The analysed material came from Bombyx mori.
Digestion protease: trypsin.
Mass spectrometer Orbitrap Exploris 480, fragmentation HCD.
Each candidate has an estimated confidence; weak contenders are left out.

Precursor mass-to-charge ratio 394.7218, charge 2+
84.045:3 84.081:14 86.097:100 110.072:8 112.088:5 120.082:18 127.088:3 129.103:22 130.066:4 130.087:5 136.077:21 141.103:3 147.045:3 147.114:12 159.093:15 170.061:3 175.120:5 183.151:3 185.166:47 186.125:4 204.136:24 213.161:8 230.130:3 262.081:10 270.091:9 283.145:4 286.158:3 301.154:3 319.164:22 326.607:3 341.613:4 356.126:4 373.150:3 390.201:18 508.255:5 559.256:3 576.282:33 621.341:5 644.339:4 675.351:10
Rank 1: IVWADGK
Reliability: high, 99%
Chemical formula: C37H57N9O10 | Monoisotopic mass: 787.4228 Da | Error: +7.9 ppm | Bonds covered: 6 of 6 | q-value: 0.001 | Organism: Bombyx mori | Precursor neutral mass: 787.429 Da
Assigned peaks:
86.097	immonium L/I
185.166	a2
576.282	y5
204.136	y2
129.103	y1-H2O
319.164	y3
390.201	y4
159.093	immonium W
84.081	immonium K-NH3
147.114	y1
675.351	y6
213.161	b2
130.087	y1-NH3
186.125	y2-H2O
301.154	y3-H2O
559.256	y5-NH3
286.158	int. VW